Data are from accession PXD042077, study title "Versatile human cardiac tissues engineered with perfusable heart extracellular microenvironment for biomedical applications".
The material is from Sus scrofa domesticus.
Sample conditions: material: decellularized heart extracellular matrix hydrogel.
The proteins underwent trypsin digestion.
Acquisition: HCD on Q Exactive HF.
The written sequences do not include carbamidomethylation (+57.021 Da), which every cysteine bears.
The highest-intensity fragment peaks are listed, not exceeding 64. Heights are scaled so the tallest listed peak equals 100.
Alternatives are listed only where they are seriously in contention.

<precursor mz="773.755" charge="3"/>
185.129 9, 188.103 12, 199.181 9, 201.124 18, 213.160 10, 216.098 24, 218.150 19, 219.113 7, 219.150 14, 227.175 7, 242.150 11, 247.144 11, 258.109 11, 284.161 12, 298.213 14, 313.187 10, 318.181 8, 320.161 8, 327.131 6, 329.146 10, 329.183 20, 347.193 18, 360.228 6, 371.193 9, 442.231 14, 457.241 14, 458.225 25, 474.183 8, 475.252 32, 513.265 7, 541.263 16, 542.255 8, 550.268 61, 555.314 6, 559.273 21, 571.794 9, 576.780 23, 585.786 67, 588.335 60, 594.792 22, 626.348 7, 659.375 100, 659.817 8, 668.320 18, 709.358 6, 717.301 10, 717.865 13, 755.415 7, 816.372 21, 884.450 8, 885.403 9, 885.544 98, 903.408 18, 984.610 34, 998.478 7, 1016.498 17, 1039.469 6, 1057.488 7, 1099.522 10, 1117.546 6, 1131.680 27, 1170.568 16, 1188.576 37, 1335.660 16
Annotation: 218.150 y2, 347.193 y3, 475.252 y4, 588.335 y5, 659.375 y6, 885.544 y8, 984.610 y9, 1131.680 y10, 216.098 b2, 474.183 b4, 717.301 b6, 816.372 b7, 903.408 b8, 1016.498 b9, 1117.546 b10, 559.273 b10^2, 1188.576 b11, 594.792 b11^2, 1335.660 b12, 668.320 b12^2, 717.865 b13^2, 201.124 y2-NH3, 329.183 y3-H2O, 457.241 y4-H2O, 458.225 y4-NH3, 327.131 b3-H2O, 885.403 b8-H2O, 998.478 b9-H2O, 1099.522 b10-H2O, 550.268 b10-H2O^2, 1170.568 b11-H2O, 585.786 b11-H2O^2, 659.817 b12-NH3^2, 188.103 a2, 185.129 internal IA, 199.181 internal LI-CO, 213.160 internal VL, 219.113 internal AF, 219.150 internal FV-CO, 227.175 internal LI, 242.150 internal LQ, 247.144 internal FV, 258.109 internal QE, 298.213 internal LIA, 313.187 internal ALQ, 318.181 internal AFV, 320.161 internal TAF, 329.146 internal QEA, 360.228 internal FVL, 371.193 internal LQE, 442.231 internal ALQE
Peptide call: NTEEKDVSLTAFVLIALQEAK - 99%
Modified residues: none; Chemical formula: C103H171N25O35; Intensity explained: 90%; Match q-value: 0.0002; Observed mass: 2318.243 Da